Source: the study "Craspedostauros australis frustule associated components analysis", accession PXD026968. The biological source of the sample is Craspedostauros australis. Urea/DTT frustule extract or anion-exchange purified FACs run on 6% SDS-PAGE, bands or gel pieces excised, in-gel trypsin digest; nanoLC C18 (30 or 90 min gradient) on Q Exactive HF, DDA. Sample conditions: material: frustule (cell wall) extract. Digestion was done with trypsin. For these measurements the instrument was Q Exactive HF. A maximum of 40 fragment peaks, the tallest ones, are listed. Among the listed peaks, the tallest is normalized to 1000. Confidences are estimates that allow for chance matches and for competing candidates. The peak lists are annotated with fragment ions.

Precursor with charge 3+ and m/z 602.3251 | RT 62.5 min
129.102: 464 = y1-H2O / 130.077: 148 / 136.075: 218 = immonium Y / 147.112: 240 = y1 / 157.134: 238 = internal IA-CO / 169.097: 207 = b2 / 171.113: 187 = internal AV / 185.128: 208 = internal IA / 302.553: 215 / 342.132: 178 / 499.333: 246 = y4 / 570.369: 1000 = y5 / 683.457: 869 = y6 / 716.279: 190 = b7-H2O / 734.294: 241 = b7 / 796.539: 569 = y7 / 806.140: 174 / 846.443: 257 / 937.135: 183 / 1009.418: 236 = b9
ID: APEDGYTFQLIAVRPK
How sure: highly likely, 90%
Molecular formula: C83H129N21O24 | Precursor error: +0.9 ppm | Matched intensity: 82% | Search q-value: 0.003 | Precursor neutral mass: 1803.953 Da